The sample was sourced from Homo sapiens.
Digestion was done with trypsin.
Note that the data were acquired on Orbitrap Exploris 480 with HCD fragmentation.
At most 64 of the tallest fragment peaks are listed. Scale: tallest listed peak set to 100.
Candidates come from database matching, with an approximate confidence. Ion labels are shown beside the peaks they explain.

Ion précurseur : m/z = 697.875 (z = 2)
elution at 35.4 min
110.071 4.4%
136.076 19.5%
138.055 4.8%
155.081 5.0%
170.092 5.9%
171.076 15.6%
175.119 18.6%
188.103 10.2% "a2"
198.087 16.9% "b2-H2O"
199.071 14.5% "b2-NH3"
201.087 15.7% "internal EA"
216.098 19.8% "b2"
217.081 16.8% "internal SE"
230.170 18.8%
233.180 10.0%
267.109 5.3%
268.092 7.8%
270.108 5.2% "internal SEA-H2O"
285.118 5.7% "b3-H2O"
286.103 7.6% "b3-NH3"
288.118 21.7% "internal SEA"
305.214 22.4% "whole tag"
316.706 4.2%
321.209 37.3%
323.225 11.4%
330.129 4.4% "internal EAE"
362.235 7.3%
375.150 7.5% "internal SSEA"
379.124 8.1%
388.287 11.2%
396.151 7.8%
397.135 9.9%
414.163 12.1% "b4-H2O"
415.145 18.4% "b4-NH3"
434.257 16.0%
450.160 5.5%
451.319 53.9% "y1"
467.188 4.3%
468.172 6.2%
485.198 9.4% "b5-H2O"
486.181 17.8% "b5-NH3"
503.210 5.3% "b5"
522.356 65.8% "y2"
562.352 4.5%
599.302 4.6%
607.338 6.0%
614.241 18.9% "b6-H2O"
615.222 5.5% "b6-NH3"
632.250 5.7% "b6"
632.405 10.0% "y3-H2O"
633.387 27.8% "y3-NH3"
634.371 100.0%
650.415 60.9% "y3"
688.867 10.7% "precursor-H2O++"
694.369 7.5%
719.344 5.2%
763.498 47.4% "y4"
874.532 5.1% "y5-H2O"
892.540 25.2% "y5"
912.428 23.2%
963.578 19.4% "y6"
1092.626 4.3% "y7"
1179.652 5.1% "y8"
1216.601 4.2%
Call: QSSEAEIQAK(+304.21)
Estimated confidence: 0.99
Modifications: a TMTpro tag on K10
Elemental formula: C52[13C]7H100N14[15N]2O22
Theoretical neutral mass: 1393.7374 Da
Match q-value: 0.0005
Source protein: Plectin (PLEC, Q15149)
Protein positions: 1564-1573
Protein's organism: Homo sapiens
Precursor neutral mass: 1393.735 Da
Residues the ladder does not order: Q1-S2